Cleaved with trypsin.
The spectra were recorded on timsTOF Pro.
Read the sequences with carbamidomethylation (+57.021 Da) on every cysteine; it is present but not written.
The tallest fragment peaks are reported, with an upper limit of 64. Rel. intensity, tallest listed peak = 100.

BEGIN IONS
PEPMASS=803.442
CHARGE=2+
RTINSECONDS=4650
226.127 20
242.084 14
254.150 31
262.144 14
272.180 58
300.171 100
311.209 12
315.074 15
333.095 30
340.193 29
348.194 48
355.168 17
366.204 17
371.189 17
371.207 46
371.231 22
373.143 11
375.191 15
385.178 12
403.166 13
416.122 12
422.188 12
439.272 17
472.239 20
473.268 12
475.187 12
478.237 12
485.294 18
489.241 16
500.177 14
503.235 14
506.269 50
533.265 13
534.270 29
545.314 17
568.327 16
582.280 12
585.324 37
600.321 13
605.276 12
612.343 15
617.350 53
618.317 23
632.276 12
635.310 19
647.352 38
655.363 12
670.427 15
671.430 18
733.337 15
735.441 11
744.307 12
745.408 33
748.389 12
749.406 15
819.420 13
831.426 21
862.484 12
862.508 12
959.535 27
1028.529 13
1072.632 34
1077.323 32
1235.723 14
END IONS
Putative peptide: LWAYLTIQELLS[Formyl]K 60%; else LWAYLTIQELLSK[Formyl] 25%
Neutral mass: 1604.869 Da
Marked peaks (top candidate):
262.144 y2
272.180 a2
300.171 b2
348.194 int(AYL)
371.207 b3
472.239 int(TIQE)
534.270 b4
600.321 y5-NH3
617.350 y5
647.352 b5
745.408 y6
748.389 b6
959.535 y8
1072.632 y9